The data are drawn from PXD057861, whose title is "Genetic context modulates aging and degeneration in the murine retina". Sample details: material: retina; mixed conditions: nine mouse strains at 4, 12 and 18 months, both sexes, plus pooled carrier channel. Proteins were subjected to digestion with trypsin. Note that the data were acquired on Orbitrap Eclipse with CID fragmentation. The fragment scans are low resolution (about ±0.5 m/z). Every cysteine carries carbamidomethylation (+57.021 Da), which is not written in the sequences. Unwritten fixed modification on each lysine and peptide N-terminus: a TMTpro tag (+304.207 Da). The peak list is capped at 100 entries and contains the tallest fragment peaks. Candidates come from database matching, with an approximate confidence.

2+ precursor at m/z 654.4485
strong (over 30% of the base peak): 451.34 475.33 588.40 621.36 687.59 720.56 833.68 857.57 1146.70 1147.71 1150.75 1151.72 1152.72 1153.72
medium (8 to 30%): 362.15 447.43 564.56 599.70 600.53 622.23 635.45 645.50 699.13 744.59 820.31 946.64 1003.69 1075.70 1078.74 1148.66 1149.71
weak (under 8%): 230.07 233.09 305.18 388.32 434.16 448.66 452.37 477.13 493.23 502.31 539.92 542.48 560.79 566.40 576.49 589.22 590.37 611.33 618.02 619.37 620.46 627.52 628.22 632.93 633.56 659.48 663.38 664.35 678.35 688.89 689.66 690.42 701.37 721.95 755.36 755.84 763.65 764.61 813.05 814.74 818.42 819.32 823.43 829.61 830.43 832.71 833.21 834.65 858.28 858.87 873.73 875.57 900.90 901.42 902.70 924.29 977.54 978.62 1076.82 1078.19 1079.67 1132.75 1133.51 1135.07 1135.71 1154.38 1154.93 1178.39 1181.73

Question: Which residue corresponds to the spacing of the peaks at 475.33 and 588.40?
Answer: The peaks are 113.07 apart, matching leucine or isoleucine (L/I) with residue mass 113.08.

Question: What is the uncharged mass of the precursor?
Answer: 1306.882 Da, found by subtracting 1.00728 from the m/z and multiplying the difference by 2.

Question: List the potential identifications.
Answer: GILVGIK
Confidence in the match: high, 99%
Other candidates: none in contention

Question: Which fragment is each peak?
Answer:
ion	m/z
b1+	362.15
a2+	447.43
y1+	451.34
y1+ M+1	452.37
b2+	475.33
y2+	564.56
b3+	588.40
b3+ M+1	589.22
y3+	621.36
y3+ M+1	622.23
parent-H2O++	645.50
a4+	659.48
b4+	687.59
y4+	720.56
b5+	744.59
a6+	829.61
y5+	833.68
y5+ M+1	834.65
b6+	857.57
y6+	946.64

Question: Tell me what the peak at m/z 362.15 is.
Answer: The peak at m/z 362.15 is b1+: the first residue (G), charge 1+.

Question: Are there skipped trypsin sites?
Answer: No site was missed.

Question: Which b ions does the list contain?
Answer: b1, b2, b3, b4, b5 and b6.

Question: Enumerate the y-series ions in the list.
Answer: y1, y2, y3, y4, y5 and y6.